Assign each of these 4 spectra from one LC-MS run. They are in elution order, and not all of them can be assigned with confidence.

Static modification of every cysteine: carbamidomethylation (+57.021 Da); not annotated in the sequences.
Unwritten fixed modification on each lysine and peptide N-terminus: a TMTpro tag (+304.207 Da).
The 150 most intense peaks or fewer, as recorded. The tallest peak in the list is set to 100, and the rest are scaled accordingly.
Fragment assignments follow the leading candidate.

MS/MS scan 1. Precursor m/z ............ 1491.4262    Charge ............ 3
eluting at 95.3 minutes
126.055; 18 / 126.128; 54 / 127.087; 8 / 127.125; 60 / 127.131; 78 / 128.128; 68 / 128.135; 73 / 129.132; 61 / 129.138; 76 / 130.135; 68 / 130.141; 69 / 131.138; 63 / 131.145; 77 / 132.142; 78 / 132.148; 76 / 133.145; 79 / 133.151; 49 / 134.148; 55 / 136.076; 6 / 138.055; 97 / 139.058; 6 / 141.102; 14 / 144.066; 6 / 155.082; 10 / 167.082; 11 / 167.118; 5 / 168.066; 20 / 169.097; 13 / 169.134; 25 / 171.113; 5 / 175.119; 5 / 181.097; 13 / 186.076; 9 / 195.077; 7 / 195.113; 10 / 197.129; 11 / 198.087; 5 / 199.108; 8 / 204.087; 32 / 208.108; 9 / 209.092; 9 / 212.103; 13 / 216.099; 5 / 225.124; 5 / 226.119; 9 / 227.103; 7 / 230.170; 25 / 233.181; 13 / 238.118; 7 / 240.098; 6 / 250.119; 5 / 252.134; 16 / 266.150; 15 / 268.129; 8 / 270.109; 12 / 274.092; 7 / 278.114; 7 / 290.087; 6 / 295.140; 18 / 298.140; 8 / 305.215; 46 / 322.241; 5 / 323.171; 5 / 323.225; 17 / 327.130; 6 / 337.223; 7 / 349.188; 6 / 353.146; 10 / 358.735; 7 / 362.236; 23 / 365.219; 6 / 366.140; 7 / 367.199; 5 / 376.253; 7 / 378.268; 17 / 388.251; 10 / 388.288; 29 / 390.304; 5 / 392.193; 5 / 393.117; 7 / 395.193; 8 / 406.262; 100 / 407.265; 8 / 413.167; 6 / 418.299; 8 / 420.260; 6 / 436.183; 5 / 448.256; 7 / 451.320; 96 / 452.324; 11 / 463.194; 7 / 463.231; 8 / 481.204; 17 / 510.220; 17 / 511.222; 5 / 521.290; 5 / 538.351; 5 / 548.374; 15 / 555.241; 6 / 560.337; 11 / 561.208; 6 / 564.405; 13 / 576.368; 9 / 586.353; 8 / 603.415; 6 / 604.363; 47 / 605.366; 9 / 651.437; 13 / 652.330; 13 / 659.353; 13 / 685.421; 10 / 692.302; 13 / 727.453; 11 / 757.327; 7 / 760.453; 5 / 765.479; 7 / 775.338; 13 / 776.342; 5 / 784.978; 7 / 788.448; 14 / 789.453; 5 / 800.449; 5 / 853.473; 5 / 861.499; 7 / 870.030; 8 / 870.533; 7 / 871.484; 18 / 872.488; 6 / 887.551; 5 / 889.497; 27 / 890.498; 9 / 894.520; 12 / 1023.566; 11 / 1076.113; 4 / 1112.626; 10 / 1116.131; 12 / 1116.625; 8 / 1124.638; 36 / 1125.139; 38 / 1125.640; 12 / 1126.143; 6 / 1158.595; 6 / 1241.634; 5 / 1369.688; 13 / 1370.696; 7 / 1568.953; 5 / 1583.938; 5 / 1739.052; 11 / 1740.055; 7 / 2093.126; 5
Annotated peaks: 126.128: reporter ion, 127.125: reporter ion, 127.131: reporter ion, 128.128: reporter ion, 128.135: reporter ion, 129.132: reporter ion, 129.138: reporter ion, 130.135: reporter ion, 130.141: reporter ion, 131.138: reporter ion, 131.145: reporter ion, 132.142: reporter ion, 132.148: reporter ion, 133.145: reporter ion, 133.151: reporter ion, 134.148: reporter ion, 266.150: internal-PAP, 270.109: internal-PGD, 298.140: internal-PAE, 305.215: whole tag, 365.219: internal-PAPV, 378.268: a1, 393.117: internal-PNT[+79.9663], 395.193: internal-PPAE, 406.262: b1, 407.265: b1 iso1, 413.167: internal-PAED, 451.320: y1, 452.324: y1 iso1, 510.220: internal-PPAED, 511.222: internal-PPAED iso1, 555.241: internal-PSTPGD, 561.208: internal-PNT[+79.9663]PA, 564.405: y2, 576.368: a3, 586.353: b3-H2O, 603.415: internal-GIK, 604.363: b3, 605.366: b3 iso1, 651.437: y3, 760.453: a5, 765.479: y4, 784.978: y8++, 788.448: b5, 789.453: b5 iso1, 861.499: a6, 870.030: y10++, 870.533: y10++ iso1, 871.484: b6-H2O, 872.488: b6-H2O iso1, 889.497: b6, 890.498: b6 iso1, 894.520: y5, 1023.566: y6, 1076.113: y14++, 1116.131: y15-NH3++, 1116.625: y15-NH3++ iso1, 1124.638: y15++, 1125.139: y15++ iso1, 1125.640: y15++ iso2, 1126.143: y15++ iso3, 1158.595: b9, 1241.634: b10-H3PO4, 1369.688: b11-H3PO4, 1370.696: b11-H3PO4 iso1, 1568.953: y8, 1739.052: y10, 1740.055: y10 iso1
Candidate: TPTPSTPGDT[+79.9663]QPNT[+79.9663]PAPVPPAEDGIKIEENSLK isolated at M+1 95%

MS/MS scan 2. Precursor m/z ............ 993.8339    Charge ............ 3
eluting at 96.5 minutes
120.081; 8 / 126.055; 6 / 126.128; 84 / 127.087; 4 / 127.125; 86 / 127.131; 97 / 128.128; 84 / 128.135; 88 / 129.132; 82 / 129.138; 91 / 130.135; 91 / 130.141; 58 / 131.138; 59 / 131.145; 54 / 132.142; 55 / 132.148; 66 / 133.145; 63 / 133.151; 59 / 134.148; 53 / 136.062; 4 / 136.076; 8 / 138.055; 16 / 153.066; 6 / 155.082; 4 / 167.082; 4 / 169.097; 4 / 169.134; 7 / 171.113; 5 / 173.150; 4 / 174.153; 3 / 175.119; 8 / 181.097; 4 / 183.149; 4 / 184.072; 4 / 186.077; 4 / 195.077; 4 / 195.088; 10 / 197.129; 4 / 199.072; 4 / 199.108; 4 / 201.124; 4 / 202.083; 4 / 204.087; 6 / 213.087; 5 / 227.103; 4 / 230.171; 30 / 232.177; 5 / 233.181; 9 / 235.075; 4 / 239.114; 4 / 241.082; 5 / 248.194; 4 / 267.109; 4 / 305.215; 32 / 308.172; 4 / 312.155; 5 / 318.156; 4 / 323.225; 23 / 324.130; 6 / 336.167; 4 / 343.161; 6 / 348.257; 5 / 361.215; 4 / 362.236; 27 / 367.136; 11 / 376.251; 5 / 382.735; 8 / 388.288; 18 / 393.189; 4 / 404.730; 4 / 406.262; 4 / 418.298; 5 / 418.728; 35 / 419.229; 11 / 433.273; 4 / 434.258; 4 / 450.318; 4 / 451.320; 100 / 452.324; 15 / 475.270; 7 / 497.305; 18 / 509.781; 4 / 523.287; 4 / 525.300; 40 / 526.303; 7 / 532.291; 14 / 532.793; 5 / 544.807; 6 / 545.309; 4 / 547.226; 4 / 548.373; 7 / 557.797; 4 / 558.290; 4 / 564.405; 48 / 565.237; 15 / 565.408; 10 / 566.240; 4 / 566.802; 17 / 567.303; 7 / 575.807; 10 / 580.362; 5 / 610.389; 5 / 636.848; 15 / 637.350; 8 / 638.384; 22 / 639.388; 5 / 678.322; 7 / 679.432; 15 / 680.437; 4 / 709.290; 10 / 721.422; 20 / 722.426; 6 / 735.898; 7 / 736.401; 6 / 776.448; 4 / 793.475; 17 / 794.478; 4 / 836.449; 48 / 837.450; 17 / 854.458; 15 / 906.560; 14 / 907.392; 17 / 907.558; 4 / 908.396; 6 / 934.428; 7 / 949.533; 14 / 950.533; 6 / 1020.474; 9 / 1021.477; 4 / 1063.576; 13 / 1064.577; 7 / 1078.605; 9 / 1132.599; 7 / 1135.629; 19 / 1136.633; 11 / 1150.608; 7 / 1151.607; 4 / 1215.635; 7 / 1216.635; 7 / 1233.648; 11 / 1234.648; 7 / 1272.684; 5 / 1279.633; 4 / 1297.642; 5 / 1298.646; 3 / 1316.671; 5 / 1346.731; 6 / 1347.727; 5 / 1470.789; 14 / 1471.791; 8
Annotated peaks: 126.128: reporter ion, 127.125: reporter ion, 127.131: reporter ion, 128.128: reporter ion, 128.135: reporter ion, 129.132: reporter ion, 129.138: reporter ion, 130.135: reporter ion, 130.141: reporter ion, 131.138: reporter ion, 131.145: reporter ion, 132.142: reporter ion, 132.148: reporter ion, 133.145: reporter ion, 133.151: reporter ion, 134.148: reporter ion, 136.076: Imm-Y, 171.113: internal-PT-CO, 181.097: internal-PT-H2O, 184.072: internal-NS-H2O, 195.088: internal-HG, 199.108: internal-PT, 202.083: internal-NS, 235.075: internal-SM[+15.9949], 239.114: internal-TH, 305.215: whole tag, 318.156: internal-PTH-H2O, 336.167: internal-PTH, 343.161: internal-DLN, 362.236: b1, 367.136: internal-HGGD, 393.189: internal-PTHG, 451.320: y1, 452.324: y1 iso1, 497.305: a2, 525.300: b2, 526.303: b2 iso1, 564.405: y2, 565.237: internal-PTHGGD, 565.408: y2 iso1, 566.240: internal-PTHGGD iso1, 610.389: a3, 636.848: y9++, 637.350: y9++ iso1, 638.384: b3, 639.388: b3 iso1, 679.432: y3, 680.437: y3 iso1, 721.422: b4-H3PO4, 722.426: b4-H3PO4 iso1, 735.898: y11++, 736.401: y11++ iso1, 776.448: y4-NH3, 793.475: y4, 794.478: y4 iso1, 836.449: b5-H3PO4, 837.450: b5-H3PO4 iso1, 906.560: y5, 907.558: y5 iso1, 934.428: b5, 949.533: b6-H3PO4, 950.533: b6-H3PO4 iso1, 1063.576: b7-H3PO4, 1064.577: b7-H3PO4 iso1, 1078.605: y7, 1135.629: y8, 1136.633: y8 iso1, 1150.608: b8-H3PO4, 1151.607: b8-H3PO4 iso1, 1272.684: y9, 1297.642: b9-H3PO4, 1298.646: b9-H3PO4 iso1, 1470.789: y11, 1471.791: y11 iso1
Candidate: GYLT[+79.9663]DLNSM[+15.9949]IPTHGGDINDIK isolated at M+1 99%

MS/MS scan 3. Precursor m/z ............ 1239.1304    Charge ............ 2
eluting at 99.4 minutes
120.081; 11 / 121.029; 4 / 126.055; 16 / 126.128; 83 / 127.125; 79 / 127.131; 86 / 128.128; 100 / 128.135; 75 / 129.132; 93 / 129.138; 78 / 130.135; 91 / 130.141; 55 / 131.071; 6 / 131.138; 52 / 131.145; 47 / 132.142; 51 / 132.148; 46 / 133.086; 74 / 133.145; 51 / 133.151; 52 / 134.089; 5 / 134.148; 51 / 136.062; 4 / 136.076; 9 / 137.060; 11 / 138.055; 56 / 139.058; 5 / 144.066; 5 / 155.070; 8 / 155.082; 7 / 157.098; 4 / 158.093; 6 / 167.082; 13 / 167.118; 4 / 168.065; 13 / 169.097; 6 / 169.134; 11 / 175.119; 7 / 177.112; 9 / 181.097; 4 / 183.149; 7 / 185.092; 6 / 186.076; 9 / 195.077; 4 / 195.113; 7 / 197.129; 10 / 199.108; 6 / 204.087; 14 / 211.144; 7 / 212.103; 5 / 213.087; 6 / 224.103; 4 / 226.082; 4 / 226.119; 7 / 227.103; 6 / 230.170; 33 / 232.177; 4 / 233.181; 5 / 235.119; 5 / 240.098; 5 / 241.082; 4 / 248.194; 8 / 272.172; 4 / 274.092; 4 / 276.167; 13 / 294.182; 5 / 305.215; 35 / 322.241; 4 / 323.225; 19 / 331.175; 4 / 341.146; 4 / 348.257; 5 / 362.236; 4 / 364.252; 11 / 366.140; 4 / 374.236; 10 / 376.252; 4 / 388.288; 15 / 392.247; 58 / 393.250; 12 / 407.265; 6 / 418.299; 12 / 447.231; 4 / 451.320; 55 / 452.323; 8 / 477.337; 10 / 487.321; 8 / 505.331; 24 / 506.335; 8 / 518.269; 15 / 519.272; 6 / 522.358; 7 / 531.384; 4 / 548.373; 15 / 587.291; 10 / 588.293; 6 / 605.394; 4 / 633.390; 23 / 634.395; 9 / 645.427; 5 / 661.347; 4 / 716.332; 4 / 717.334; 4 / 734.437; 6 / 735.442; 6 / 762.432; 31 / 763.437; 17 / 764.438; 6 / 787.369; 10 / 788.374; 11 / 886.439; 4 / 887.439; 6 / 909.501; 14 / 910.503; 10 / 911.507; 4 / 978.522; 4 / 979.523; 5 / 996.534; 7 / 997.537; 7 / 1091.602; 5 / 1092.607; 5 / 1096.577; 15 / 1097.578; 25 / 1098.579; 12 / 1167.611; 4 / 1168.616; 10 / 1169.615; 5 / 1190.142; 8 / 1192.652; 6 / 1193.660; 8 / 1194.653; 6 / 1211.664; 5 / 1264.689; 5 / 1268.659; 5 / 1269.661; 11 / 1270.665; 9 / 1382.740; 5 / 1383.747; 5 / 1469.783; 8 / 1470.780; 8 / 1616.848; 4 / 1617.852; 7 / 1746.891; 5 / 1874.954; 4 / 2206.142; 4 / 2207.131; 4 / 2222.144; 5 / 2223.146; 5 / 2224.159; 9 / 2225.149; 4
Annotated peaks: 120.081: Imm-F, 126.128: reporter ion, 127.125: reporter ion, 127.131: reporter ion, 128.128: reporter ion, 128.135: reporter ion, 129.132: reporter ion, 129.138: reporter ion, 130.135: reporter ion, 130.141: reporter ion, 131.138: reporter ion, 131.145: reporter ion, 132.142: reporter ion, 132.148: reporter ion, 133.145: reporter ion, 133.151: reporter ion, 134.148: reporter ion, 305.215: whole tag, 364.252: a1, 392.247: b1, 393.250: b1 iso1, 447.231: y5, 477.337: a2, 487.321: b2-H2O, 505.331: b2, 506.335: b2 iso1, 518.269: y6, 519.272: y6 iso1, 587.291: y7-H3PO4, 588.293: y7-H3PO4 iso1, 605.394: a3, 633.390: b3, 634.395: b3 iso1, 716.332: y8-H3PO4, 717.334: y8-H3PO4 iso1, 734.437: a4, 735.442: a4 iso1, 762.432: b4, 763.437: b4 iso1, 764.438: b4 iso2, 787.369: y9-H3PO4, 788.374: y9-H3PO4 iso1, 886.439: y10-H3PO4, 887.439: y10-H3PO4 iso1, 909.501: b5, 910.503: b5 iso1, 911.507: b5 iso2, 978.522: b6-H2O, 979.523: b6-H2O iso1, 996.534: b6, 997.537: b6 iso1, 1091.602: b7-H2O, 1092.607: b7-H2O iso1, 1096.577: y12-H3PO4, 1097.578: y12-H3PO4 iso1, 1098.579: y12-H3PO4 iso2, 1167.611: y13-H3PO4, 1168.616: y13-H3PO4 iso1, 1169.615: y13-H3PO4 iso2, 1192.652: b8-H2O, 1193.660: b8-H2O iso1, 1194.653: b8-H2O iso2, 1268.659: y14-H3PO4, 1269.661: y14-H3PO4 iso1, 1270.665: y14-H3PO4 iso2
Candidate: SIQEFSLTAPLVAES[+79.9663]ARGGAS isolated at M+2 98%

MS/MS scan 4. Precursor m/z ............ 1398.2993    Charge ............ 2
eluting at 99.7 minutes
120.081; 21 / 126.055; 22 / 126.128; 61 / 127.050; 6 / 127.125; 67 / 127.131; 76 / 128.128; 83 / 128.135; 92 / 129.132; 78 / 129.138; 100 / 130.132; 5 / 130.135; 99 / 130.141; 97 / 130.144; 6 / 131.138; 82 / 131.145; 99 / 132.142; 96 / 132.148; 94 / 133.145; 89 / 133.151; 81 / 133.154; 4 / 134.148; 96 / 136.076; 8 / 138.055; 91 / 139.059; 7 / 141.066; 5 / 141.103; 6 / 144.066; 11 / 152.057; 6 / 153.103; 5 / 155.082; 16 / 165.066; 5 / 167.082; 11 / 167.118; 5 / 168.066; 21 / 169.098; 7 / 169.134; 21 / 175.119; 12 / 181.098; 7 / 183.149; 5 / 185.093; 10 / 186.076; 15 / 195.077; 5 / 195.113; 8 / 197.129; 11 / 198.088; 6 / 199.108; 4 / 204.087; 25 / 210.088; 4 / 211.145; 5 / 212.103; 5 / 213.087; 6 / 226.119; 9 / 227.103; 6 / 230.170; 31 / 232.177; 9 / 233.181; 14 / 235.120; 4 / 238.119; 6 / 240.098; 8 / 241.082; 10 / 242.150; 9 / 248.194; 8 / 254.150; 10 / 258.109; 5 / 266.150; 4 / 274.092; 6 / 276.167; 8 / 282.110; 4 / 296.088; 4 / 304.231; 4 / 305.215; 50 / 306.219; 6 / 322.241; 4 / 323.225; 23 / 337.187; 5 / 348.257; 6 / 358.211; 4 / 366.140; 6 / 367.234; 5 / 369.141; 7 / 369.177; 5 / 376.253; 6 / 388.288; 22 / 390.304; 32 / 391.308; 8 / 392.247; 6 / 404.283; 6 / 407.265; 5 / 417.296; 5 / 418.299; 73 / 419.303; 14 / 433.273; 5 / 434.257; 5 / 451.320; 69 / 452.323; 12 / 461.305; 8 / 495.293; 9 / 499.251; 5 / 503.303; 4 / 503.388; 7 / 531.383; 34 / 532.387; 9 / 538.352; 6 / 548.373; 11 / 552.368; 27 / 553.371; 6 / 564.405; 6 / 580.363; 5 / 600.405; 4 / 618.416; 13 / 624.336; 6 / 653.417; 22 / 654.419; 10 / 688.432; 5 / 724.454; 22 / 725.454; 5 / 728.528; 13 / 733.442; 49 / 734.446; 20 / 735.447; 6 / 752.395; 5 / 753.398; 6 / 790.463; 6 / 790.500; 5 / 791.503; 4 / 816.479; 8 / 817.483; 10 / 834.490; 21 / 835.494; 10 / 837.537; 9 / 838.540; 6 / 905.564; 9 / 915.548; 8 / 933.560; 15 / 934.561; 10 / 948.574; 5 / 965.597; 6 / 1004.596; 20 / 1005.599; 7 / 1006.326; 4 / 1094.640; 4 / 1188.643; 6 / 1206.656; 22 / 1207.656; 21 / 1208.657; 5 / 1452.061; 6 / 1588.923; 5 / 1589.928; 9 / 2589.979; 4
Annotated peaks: 126.128: reporter ion, 127.125: reporter ion, 127.131: reporter ion, 128.128: reporter ion, 128.135: reporter ion, 129.132: reporter ion, 129.138: reporter ion, 130.132: reporter ion, 130.135: reporter ion, 130.141: reporter ion, 130.144: reporter ion, 131.138: reporter ion, 131.145: reporter ion, 132.142: reporter ion, 132.148: reporter ion, 133.145: reporter ion, 133.151: reporter ion, 133.154: reporter ion, 134.148: reporter ion, 254.150: internal-PGV, 305.215: whole tag, 306.219: whole tag iso1, 367.234: internal-PGVL, 369.177: internal-DPGV, 390.304: a1, 391.308: a1 iso1, 418.299: b1, 419.303: b1 iso1, 451.320: y1, 452.323: y1 iso1, 495.293: internal-PGVLQ, 499.251: internal-LQQ[+0.9840]Q, 503.388: a2, 531.383: b2, 532.387: b2 iso1, 552.368: y2, 553.371: y2 iso1, 600.405: b3-H2O, 618.416: b3, 624.336: internal-PGVLQQ[+0.9840], 653.417: y3, 654.419: y3 iso1, 724.454: y4, 725.454: y4 iso1, 733.442: b4, 734.446: b4 iso1, 735.447: b4 iso2, 816.479: b5-H2O, 817.483: b5-H2O iso1, 834.490: b5, 835.494: b5 iso1, 837.537: y5, 838.540: y5 iso1, 905.564: a6, 915.548: b6-H2O, 933.560: b6, 934.561: b6 iso1, 948.574: y6-NH3, 965.597: y6, 1004.596: b7, 1005.599: b7 iso1, 1094.640: y7, 1188.643: b9-H2O, 1206.656: b9, 1207.656: b9 iso1, 1208.657: b9 iso2, 1588.923: y12, 1589.928: y12 iso1
Candidate: LLSDTVASDPGVLQQ[+0.9840]QLATTK isolated at M+1 40%; alternatively LLSDTVASDPGVLQ[+0.9840]QQLATTK isolated at M+1 40%; alternatively LLSDTVASDPGVLQQQLATTK isolated at M+2 10%

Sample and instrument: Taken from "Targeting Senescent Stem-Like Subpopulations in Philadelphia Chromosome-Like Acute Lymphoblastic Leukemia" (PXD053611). Biological source: Mus musculus. The study looks for mechanisms of therapeutic escape in CRLF2-rearranged Ph-like acute lymphoblastic leukemia patient-derived xenografts treated in vivo with the JAK inhibitor ruxolitinib. Leukemia cells harvested at five treatment timepoints from two xenograft models were combined in one TMT16 phosphoproteomics pool. The pool was fractionated, and each run is one fraction. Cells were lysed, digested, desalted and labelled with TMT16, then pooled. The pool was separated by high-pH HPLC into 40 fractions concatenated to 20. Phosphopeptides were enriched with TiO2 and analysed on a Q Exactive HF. Conditions of this sample: run type: fraction series; material: leukemia cells from xenograft; health: CRLF2-rearranged Ph-like B-cell acute lymphoblastic leukemia; treatment: ruxolitinib in vivo; extract: TiO2 phosphopeptide enrichment; mixed channels: ruxolitinib 0, 3, 7, 28, 56 days in two xenograft models; fraction: 17. Digest: trypsin. Fragmentation was carried out by HCD, with Q Exactive HF as the instrument.